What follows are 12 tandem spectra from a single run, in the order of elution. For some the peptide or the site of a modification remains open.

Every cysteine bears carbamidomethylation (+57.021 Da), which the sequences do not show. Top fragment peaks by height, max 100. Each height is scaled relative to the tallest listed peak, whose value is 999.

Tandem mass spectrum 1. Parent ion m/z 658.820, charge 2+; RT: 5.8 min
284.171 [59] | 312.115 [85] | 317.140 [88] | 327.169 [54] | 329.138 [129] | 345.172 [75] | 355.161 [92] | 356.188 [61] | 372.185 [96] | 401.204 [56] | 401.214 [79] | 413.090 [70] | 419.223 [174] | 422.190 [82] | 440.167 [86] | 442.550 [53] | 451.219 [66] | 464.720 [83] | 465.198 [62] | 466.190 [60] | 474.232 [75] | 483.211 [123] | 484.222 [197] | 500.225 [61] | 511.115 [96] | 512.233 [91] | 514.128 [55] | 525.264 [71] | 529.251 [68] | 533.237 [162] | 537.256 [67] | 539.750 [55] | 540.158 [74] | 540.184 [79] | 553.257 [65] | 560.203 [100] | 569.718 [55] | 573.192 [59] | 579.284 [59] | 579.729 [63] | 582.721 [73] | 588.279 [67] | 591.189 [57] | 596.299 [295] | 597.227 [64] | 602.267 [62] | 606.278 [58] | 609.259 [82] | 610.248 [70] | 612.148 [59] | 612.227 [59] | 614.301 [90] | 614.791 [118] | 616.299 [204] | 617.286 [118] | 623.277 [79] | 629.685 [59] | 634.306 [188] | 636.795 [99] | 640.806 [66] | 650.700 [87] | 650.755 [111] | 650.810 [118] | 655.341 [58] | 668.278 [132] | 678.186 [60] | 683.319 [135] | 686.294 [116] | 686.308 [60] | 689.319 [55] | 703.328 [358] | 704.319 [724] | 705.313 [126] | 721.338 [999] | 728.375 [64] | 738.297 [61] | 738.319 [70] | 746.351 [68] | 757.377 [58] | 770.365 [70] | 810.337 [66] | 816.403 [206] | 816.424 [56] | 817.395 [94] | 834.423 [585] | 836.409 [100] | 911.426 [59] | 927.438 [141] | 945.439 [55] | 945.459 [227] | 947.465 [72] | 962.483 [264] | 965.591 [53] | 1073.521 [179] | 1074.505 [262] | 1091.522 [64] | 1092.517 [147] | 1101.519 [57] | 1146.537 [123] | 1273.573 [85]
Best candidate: AT[-18.0106]AEQISSQTGNK [75%]; ATAE[-18.0106]QISSQTGNK [10%]; anything else [15%]
Too few site-determining ions to place the modification firmly.
Annotated peaks (best match):
355.16 → b4
401.21 → y4-H2O
419.22 → y4
465.20 → b5-H2O
466.19 → b5-NH3
483.21 → b5
537.26 → y10-H2O++
579.28 → b6-NH3
596.30 → b6
614.30 → y12-H2O++
614.79 → y12-NH3++
616.30 → y6-H2O
617.29 → y6-NH3
634.31 → y6
683.32 → b7
703.33 → y7-H2O
704.32 → y7-NH3
721.34 → y7
770.37 → b8
816.42 → y8-H2O
817.40 → y8-NH3
834.42 → y8
945.46 → y9-NH3
962.48 → y9
1073.52 → y10-H2O
1074.51 → y10-NH3
1091.52 → y10

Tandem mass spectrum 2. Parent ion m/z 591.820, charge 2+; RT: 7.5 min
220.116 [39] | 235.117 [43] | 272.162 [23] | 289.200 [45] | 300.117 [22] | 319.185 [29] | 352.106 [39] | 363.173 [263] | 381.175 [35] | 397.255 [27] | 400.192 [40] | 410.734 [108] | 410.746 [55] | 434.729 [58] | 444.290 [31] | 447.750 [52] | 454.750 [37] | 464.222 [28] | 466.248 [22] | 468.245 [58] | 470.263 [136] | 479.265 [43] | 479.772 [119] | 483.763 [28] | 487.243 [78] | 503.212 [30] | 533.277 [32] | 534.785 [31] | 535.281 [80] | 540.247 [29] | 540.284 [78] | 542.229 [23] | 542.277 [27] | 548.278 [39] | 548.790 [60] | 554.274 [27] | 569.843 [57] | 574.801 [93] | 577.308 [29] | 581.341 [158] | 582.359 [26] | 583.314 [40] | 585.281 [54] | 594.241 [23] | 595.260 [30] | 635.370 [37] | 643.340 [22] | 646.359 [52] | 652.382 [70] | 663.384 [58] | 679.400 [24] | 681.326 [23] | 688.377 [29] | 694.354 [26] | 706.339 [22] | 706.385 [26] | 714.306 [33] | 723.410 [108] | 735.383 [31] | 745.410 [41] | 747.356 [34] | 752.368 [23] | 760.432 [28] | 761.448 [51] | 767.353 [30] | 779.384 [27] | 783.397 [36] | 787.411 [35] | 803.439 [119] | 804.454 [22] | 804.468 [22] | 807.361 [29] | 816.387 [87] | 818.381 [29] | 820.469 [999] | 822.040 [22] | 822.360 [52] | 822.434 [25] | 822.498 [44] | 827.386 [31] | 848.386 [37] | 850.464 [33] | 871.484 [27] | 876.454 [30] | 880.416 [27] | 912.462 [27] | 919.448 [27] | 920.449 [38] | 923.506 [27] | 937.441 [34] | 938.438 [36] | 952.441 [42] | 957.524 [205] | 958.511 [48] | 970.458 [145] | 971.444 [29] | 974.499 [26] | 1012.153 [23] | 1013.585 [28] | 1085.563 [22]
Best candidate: PQHPAAHGVLR [98%]
Annotated peaks:
363.17 → b3
410.75 → y8++
444.29 → y4
479.27 → y9++
533.28 → PAAHGV internal
534.79 → y10-NH3++
581.34 → y5
583.31 → parent-NH3++
585.28 → b6-NH3
635.37 → y6-NH3
652.38 → y6
706.39 → y7-NH3
723.41 → y7
803.44 → y8-NH3
820.47 → y8
957.52 → y9
1085.56 → y10

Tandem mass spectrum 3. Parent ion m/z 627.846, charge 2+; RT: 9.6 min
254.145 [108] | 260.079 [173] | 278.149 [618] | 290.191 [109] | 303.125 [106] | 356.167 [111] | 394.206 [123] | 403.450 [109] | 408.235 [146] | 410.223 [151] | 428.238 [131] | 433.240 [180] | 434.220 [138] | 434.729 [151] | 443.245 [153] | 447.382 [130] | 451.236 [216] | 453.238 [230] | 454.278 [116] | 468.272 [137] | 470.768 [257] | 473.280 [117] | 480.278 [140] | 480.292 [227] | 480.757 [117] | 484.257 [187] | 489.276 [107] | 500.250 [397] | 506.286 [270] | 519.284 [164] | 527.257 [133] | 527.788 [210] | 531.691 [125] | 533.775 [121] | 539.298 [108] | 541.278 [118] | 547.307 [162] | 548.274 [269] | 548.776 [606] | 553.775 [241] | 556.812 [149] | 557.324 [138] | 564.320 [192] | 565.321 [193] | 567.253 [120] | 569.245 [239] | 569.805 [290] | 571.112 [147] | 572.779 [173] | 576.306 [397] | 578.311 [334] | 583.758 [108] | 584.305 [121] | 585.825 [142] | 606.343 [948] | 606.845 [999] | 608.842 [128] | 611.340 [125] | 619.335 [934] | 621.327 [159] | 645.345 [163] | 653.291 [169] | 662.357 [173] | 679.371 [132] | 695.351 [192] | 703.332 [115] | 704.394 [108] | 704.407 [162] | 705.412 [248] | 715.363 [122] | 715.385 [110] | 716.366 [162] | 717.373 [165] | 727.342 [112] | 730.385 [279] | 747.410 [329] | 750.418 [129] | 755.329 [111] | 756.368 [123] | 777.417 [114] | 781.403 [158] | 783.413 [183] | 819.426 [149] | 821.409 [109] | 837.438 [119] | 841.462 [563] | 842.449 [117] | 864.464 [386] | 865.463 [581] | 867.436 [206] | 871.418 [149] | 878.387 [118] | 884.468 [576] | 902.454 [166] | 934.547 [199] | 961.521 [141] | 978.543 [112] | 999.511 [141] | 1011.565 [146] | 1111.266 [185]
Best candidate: VTAVHK[+43.0058]ANIMK [45%]; [+43.0058]-VTAVHKANIMK [40%]; anything else [15%]
Too few site-determining ions to place the modification firmly.
Annotated peaks (best match):
254.15 → b3-H2O
278.15 → y2
434.22 → y7-NH3++
480.28 → b9-H2O++
480.76 → b9-NH3++
489.28 → b9++
519.28 → y9-NH3++
527.79 → y9++
569.81 → y10-NH3++
576.31 → y5
578.31 → y10++
619.34 → parent-NH3++
662.36 → b6-NH3
679.37 → b6
730.39 → y6-NH3
747.41 → y6
750.42 → b7
864.46 → b8
867.44 → y7-NH3
884.47 → y7

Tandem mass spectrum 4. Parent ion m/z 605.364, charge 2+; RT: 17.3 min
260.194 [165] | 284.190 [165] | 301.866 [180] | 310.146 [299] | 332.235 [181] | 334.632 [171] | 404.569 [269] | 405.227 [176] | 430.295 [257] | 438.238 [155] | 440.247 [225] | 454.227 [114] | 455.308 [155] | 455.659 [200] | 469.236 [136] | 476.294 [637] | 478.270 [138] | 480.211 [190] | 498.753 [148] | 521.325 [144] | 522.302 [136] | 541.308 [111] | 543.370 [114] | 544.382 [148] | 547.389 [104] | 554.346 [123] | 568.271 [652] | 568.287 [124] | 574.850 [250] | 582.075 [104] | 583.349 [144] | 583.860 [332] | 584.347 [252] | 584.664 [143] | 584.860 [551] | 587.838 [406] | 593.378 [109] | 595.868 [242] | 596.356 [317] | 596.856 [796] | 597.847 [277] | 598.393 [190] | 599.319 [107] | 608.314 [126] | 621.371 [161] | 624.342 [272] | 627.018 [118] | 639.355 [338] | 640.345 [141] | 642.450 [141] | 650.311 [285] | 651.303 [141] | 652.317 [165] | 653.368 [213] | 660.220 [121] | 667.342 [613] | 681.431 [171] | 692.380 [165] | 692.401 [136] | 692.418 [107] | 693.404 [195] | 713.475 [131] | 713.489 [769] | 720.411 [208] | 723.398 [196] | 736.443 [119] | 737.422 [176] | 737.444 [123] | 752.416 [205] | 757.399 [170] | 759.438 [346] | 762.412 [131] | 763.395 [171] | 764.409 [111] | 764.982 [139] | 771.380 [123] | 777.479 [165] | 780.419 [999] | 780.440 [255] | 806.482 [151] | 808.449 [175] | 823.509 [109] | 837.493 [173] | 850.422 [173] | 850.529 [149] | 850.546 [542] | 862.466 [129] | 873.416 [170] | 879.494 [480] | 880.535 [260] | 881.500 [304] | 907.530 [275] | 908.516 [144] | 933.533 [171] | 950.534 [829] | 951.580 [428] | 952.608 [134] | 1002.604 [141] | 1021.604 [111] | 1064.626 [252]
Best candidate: SK[+43.0058]THAVLVALK [75%]; [+43.0058]-SKTHAVLVALK [10%]
Too few site-determining ions to place the modification firmly.
Annotated peaks (best match):
260.19 → y2
310.15 → THA internal
430.30 → y4
440.25 → b8++
476.29 → y9++
480.21 → b4-NH3
568.29 → b5
596.36 → parent-H2O++
596.86 → parent-NH3++
639.36 → a6
642.45 → y6
650.31 → b6-NH3
667.34 → b6
713.49 → y7
762.41 → b7-H2O
763.40 → b7-NH3
780.44 → b7
850.55 → y8
862.47 → b8-NH3
879.49 → b8
933.53 → b9-NH3
950.53 → b9
951.58 → y9

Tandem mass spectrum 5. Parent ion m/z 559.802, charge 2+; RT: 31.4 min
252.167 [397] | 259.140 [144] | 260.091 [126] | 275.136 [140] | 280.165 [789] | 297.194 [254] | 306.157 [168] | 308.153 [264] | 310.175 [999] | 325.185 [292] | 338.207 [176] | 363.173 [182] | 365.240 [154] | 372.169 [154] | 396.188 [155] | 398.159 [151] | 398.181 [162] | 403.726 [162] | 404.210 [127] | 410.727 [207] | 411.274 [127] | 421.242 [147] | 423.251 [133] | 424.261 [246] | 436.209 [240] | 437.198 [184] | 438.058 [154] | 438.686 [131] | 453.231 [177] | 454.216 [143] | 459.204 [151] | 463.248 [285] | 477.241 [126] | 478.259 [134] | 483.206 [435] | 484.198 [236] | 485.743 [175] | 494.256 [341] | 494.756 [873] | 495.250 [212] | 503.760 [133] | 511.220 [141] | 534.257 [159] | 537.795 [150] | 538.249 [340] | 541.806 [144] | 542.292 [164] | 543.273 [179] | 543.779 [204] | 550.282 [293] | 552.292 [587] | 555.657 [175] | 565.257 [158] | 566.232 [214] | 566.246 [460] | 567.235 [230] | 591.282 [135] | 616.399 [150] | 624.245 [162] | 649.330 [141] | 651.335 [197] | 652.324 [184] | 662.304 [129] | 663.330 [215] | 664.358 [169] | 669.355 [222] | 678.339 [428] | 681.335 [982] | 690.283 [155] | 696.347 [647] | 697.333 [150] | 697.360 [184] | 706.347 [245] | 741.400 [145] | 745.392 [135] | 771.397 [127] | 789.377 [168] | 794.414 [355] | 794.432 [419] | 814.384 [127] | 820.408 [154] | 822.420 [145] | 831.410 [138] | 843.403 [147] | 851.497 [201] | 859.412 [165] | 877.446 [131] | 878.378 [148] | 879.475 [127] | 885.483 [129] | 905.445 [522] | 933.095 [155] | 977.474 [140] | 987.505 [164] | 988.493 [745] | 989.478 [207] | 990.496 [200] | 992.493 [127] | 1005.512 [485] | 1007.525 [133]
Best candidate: IQT[-18.0106]IEELYK [90%]
Annotated peaks:
297.19 → a3
308.15 → b3-NH3
310.18 → y2
325.19 → b3
372.17 → IEE internal
421.24 → b4-NH3
423.25 → y3
494.26 → y8-H2O++
494.76 → y8-NH3++
550.28 → b5-NH3
552.29 → y4
663.33 → y5-H2O
678.34 → b6-H2O
681.34 → y5
696.35 → b6
794.43 → y6
877.45 → y7
987.51 → y8-H2O
988.49 → y8-NH3
1005.51 → y8

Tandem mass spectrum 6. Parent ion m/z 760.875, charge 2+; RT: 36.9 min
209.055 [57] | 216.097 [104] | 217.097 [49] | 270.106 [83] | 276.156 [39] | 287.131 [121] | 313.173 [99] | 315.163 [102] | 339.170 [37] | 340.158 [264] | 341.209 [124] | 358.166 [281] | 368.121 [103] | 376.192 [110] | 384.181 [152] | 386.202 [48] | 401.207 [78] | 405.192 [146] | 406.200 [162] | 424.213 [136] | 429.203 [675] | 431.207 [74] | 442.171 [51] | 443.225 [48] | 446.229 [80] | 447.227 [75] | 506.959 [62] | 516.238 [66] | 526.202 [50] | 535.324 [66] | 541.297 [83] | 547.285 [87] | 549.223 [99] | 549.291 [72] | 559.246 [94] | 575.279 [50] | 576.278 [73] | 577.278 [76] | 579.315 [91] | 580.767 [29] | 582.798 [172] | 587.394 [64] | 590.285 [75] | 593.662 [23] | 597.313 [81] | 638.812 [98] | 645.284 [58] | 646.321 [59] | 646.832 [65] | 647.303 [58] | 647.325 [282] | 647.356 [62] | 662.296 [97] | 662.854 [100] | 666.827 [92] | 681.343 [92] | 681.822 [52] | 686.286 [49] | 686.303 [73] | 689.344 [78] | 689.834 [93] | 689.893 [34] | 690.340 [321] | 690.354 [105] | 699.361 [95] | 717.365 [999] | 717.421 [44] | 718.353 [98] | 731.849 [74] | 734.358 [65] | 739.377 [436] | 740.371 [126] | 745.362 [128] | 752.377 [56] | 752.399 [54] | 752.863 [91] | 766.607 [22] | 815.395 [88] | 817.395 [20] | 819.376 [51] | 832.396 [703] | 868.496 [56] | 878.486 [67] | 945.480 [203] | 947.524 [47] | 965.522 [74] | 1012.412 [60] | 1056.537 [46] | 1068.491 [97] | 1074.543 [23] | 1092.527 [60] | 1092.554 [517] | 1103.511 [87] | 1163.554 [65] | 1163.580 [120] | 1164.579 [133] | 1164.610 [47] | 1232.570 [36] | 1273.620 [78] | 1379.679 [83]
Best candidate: [+43.0058]-VSQAFLDPSKEEK [85%]; anything else [15%]
Annotated peaks:
276.16 → y2
287.13 → SQA internal
340.16 → b3-H2O
358.17 → b3
401.21 → a4
405.19 → y3
429.20 → b4
559.25 → b5-NH3
576.28 → b5
646.32 → y11++
689.34 → b6
689.83 → y12++
699.36 → y6-H2O
717.37 → y6
752.38 → parent-NH3++
832.40 → y7
945.48 → y8
1074.54 → y9-H2O
1092.55 → y9
1163.58 → y10
1164.58 → y10 M+1
1273.62 → y11-H2O

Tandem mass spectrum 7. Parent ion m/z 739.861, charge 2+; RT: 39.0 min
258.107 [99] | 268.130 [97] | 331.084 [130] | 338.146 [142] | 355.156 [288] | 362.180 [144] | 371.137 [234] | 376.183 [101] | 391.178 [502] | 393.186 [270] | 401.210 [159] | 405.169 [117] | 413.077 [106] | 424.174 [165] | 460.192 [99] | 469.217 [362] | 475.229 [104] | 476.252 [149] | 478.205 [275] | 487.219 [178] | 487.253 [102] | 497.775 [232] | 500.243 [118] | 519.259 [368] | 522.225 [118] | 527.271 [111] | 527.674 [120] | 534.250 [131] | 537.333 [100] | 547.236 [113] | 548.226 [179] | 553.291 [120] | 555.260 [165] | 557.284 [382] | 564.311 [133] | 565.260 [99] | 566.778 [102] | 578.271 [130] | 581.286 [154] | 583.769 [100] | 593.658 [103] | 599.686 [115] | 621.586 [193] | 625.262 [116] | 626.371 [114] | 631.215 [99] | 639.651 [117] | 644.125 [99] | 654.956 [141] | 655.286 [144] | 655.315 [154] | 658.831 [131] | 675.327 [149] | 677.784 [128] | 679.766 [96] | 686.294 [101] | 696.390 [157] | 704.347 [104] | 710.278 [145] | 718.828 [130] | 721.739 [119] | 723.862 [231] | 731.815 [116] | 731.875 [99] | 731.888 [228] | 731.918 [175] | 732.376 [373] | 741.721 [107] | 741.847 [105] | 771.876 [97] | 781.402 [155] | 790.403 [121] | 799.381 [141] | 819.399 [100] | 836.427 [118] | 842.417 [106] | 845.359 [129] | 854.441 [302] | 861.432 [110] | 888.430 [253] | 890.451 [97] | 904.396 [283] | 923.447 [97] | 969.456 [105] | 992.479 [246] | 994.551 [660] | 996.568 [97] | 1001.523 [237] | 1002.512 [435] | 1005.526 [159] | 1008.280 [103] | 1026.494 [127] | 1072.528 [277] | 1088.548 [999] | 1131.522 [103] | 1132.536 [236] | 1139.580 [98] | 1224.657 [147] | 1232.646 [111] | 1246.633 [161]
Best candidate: YALGFQHALSPSTS [55%]; anything else [45%]
Annotated peaks:
391.18 → y4
460.19 → y5-H2O
478.21 → y5
799.38 → y8
888.43 → b8
1001.52 → b9
1088.55 → b10
1131.52 → y11

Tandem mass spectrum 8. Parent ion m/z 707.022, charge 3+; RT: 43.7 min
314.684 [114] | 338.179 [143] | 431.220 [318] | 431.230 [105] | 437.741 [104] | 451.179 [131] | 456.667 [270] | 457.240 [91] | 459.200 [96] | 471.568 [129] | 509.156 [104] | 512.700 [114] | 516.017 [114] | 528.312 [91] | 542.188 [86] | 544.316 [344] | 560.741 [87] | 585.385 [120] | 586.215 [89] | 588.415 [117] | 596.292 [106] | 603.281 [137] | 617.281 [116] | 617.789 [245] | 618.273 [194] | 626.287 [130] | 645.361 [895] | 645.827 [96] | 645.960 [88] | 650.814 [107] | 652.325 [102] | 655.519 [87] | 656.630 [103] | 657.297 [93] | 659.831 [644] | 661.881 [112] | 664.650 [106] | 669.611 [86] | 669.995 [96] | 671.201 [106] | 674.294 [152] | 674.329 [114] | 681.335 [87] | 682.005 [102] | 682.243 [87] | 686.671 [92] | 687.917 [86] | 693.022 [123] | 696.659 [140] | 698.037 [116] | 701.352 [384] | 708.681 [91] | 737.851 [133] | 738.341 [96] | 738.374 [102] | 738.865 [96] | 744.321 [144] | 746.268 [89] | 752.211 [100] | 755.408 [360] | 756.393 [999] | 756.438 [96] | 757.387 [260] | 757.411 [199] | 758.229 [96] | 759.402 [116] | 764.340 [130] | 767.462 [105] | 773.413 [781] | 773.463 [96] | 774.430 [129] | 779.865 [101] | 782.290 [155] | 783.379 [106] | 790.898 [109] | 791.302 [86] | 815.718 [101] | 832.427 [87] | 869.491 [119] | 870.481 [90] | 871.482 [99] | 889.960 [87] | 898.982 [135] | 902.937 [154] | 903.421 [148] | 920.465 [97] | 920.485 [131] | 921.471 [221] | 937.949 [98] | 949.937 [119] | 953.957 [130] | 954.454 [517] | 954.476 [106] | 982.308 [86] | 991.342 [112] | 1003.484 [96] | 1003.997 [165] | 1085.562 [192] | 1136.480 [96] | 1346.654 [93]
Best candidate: LVNEVHEVDDT[-18.0106]IQTLQQR [35%]; LVNEVHEVD[-18.0106]DTIQTLQQR [25%]; LVNEVHEVDD[-18.0106]TIQTLQQR [20%]; LVNEVHE[-18.0106]VDDTIQTLQQR [5%]; anything else [15%]
Too few site-determining ions to place the modification firmly.
Annotated peaks (best match):
338.18 → b6-NH3++
431.23 → y3
544.32 → y4
617.28 → b11++
645.36 → y5
701.35 → parent-NH3+++
737.85 → b13++
755.41 → y6-H2O
756.39 → y6-NH3
773.41 → y6
779.87 → b14-NH3++
832.43 → y14++
869.49 → y7-NH3
920.49 → b8
953.96 → y16++
1003.48 → y17++
1346.65 → b12

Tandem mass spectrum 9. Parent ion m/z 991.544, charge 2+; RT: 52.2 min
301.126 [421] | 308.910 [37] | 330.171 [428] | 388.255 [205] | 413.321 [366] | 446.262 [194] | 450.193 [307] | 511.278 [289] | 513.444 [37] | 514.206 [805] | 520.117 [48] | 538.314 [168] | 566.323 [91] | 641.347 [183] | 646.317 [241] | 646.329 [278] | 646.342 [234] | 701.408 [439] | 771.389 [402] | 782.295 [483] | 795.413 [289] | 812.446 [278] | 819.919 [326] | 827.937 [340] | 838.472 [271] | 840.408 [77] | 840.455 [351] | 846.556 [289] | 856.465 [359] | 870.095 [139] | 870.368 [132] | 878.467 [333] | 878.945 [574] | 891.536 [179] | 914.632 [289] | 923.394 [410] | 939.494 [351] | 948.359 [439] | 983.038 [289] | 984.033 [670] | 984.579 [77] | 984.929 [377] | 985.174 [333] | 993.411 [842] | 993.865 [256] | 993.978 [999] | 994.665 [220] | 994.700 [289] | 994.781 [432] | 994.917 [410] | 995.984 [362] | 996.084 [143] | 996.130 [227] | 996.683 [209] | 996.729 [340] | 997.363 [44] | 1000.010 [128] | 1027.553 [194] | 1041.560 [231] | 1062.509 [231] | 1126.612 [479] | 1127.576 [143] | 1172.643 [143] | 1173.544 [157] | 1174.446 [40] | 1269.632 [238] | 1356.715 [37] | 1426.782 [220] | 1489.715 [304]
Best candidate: LITIN[+0.9840]QQWKPIEELQK [80%]; LITINQQ[+0.9840]WKPIEELQK [10%]; LITINQ[+0.9840]QWKPIEELQK [5%]
Too few site-determining ions to place the modification firmly.
Annotated peaks (best match):
388.26 → y3
538.31 → b5-H2O
641.35 → y10-NH3++
646.34 → y5
771.39 → y12++
795.41 → b7-NH3
812.45 → b7
827.94 → y13++
838.47 → y7-H2O
856.47 → y7
878.47 → y14++
983.04 → parent-NH3++
984.58 → y8
1126.61 → b9
1426.78 → y11

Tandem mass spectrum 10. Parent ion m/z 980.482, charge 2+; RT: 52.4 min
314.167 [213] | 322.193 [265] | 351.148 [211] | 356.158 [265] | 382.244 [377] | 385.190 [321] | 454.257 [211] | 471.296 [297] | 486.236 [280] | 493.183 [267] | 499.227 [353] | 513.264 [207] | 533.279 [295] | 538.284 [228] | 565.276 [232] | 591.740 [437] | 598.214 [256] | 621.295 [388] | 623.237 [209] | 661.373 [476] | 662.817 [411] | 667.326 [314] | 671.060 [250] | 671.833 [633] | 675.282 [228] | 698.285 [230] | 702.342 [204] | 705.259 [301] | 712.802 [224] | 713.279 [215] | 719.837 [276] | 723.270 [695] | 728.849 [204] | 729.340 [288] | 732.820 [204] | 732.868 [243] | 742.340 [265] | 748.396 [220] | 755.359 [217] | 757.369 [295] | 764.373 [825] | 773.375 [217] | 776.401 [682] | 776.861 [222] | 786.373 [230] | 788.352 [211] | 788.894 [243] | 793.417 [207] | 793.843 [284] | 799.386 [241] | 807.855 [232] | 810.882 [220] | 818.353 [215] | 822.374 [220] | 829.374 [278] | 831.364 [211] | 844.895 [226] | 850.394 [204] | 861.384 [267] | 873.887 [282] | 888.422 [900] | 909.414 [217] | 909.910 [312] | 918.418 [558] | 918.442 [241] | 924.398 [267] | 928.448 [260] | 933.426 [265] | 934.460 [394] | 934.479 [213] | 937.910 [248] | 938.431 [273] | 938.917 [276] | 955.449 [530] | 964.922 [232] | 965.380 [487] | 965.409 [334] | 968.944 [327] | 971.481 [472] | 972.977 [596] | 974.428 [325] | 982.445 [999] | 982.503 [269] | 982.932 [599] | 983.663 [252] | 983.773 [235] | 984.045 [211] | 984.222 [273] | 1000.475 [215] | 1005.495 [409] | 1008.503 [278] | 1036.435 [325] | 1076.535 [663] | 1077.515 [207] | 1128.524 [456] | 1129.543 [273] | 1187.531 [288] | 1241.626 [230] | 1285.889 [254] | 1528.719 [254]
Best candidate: ALAELEEQAASADKPNFR [99%]
Annotated peaks:
322.19 → y2
533.28 → y4
661.37 → y5
667.33 → y12++
776.40 → y6
810.88 → b16-H2O++
888.42 → y16++
934.48 → y8
938.43 → b9-NH3
955.45 → b9
971.48 → parent-H2O++
1005.50 → y9
1008.50 → b10-H2O
1076.54 → y10

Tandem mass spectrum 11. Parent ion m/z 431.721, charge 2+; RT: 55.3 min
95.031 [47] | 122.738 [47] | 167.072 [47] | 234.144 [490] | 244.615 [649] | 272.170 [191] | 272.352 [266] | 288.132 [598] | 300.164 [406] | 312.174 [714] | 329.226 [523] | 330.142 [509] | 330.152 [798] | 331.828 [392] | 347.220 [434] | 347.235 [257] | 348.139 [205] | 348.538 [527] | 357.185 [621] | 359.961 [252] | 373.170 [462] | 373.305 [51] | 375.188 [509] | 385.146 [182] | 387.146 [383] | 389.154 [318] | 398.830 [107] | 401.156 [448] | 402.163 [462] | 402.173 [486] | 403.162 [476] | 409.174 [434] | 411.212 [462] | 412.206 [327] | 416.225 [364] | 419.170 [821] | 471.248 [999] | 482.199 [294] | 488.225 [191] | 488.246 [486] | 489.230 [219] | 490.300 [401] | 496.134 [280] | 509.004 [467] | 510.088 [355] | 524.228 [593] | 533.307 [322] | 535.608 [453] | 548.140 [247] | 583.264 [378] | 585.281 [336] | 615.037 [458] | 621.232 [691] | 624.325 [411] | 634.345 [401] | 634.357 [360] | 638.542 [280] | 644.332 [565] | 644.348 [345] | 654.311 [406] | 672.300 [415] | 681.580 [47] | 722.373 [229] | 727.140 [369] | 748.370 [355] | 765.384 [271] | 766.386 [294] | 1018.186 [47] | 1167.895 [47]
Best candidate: PMTWLSK [75%]; anything else [25%]
Annotated peaks:
234.14 → y2
330.15 → b3
347.24 → y3
533.31 → y4
634.36 → y5
748.37 → y6-NH3
765.38 → y6

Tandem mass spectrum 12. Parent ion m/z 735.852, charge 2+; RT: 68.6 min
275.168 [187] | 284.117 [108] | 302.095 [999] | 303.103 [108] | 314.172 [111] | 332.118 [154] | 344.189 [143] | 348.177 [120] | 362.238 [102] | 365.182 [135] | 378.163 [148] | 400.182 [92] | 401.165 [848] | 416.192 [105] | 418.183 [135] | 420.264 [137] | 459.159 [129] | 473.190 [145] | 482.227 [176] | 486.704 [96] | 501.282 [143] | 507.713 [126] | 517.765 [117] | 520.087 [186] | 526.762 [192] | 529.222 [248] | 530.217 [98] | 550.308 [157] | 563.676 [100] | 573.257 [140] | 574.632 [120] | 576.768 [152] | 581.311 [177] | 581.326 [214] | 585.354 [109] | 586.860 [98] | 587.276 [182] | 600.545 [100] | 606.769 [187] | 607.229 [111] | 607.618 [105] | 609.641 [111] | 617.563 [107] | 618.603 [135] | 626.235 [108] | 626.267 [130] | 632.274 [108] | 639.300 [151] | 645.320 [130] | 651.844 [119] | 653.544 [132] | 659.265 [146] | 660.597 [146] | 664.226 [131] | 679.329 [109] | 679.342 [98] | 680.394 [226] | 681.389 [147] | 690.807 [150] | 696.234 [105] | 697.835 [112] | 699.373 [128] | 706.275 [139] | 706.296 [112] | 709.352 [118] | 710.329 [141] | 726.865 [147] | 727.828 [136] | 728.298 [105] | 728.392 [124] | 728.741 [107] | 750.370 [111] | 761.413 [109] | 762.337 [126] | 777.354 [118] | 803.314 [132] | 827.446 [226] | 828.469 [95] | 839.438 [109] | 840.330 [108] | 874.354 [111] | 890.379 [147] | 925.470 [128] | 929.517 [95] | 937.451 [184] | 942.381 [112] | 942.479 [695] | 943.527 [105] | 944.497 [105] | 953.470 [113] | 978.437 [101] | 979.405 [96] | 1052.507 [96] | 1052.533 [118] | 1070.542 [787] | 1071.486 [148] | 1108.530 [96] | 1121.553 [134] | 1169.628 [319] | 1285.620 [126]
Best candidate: DADVQN[+0.9840]FVSFISK [70%]; anything else [30%]
Annotated peaks:
302.10 → b3
401.17 → b4
526.76 → y9-H2O++
529.22 → b5
581.33 → y5
626.24 → b6-H2O
680.39 → y6
827.45 → y7
890.38 → b8
925.47 → y8-NH3
942.48 → y8
1052.53 → y9-H2O
1070.54 → y9
1169.63 → y10

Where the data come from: The study asks how antifreeze protein III (AFP III) protects cynomolgus macaque sperm during cryopreservation. Sperm proteomes of three groups were compared: fresh sperm, sperm frozen-thawed without AFP III, and sperm frozen-thawed with 0.1 µg/ml AFP III. Washed sperm were sonicated in lysis buffer, and protein was quantified by BCA and digested with trypsin. Peptides were separated on a 25 cm C18 column with a nanoElute UHPLC and analysed label-free on a timsTOF Pro in PASEF mode. The sample: organism: Macaca fascicularis; material: sperm. The peptides result from digestion with trypsin. The measurements were made on timsTOF Pro.